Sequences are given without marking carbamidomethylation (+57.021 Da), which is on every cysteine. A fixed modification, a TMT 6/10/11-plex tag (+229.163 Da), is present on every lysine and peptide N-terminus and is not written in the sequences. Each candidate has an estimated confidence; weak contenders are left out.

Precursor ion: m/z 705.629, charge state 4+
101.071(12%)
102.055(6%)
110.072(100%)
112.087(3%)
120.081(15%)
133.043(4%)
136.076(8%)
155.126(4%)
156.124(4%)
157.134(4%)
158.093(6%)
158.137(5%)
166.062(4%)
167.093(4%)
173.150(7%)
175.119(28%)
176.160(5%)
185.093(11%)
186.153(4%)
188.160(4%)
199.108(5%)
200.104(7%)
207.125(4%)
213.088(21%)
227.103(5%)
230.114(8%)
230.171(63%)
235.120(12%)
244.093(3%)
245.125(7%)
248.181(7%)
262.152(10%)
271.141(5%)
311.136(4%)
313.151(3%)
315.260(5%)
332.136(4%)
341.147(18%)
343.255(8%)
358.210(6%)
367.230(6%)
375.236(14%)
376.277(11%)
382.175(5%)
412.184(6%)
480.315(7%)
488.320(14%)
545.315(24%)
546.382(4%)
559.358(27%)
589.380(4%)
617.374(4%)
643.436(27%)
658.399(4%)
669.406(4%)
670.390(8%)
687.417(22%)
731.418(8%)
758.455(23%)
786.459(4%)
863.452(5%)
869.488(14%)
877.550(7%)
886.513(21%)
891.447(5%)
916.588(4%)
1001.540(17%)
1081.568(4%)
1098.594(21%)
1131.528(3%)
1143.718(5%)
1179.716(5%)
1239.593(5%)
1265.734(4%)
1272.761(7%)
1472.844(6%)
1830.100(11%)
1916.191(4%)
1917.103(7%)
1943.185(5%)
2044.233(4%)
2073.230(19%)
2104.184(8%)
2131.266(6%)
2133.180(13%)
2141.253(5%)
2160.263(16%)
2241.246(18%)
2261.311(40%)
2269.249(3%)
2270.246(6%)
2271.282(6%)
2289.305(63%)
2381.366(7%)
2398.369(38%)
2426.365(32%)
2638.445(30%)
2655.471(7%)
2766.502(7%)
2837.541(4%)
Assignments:
376.277 y1 +K
546.382 y3 +GL
643.436 y4 +P
877.550 y6 +PH
367.230 b1 +H
480.315 b2 +I
617.374 b3 +H
731.418 b4 +N
891.447 b5 +C
1239.593 b8 +FSN
589.380 a3
863.452 a5
110.072 imm H
120.081 imm F
133.043 imm C(cam)
230.171 intact tag
Candidate peptides:
1. HIHNCFSNLGCFLLPHPGLK, 99%
Modified residues: only the fixed ones; Elemental formula: C123[13C]8H201N33[15N]2O30S2; Calculated monoisotopic mass: 2818.4929 Da; Share of listed intensity explained: 24%; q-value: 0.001

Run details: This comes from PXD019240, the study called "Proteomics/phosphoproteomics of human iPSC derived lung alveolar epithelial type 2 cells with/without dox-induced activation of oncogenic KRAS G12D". Species: Homo sapiens. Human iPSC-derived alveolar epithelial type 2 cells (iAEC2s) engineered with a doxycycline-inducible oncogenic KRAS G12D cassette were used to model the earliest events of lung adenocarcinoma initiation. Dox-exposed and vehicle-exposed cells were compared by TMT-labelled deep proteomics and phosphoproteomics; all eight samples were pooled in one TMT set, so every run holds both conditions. Enzyme used for proteolysis: trypsin. Measured on Q Exactive HF-X. Processing: isotope clusters collapsed and converted to charge 1; other peaks left as measured.